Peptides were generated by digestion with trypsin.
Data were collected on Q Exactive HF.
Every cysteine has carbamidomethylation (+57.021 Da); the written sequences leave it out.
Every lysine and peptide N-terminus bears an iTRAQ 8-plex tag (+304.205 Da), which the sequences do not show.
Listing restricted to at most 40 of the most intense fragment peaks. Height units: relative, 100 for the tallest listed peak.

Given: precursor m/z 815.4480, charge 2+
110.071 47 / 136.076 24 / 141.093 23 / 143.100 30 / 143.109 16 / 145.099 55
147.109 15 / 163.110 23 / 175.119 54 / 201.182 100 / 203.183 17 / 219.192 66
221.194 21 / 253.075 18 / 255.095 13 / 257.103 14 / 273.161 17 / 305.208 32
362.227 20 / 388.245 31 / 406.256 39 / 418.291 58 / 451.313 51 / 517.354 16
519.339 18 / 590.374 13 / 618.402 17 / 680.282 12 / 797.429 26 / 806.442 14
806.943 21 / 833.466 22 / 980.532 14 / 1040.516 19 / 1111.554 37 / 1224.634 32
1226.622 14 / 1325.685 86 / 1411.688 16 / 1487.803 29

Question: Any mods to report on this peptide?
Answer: No.

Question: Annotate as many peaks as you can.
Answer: 175.119 (y1), 406.256 (b1), 1111.554 (y9), 1224.634 (y10), 797.429 (y6), 136.076 (immonium Y), 833.466 (b5), 806.943 (precursor-NH3 2+), 1040.516 (y8), 519.339 (b2), 806.442 (precursor-H2O 2+), 980.532 (b6), 590.374 (b3)

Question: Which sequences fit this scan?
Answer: TIANEFLAYQR, very strong

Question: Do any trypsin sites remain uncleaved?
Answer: Count: 0.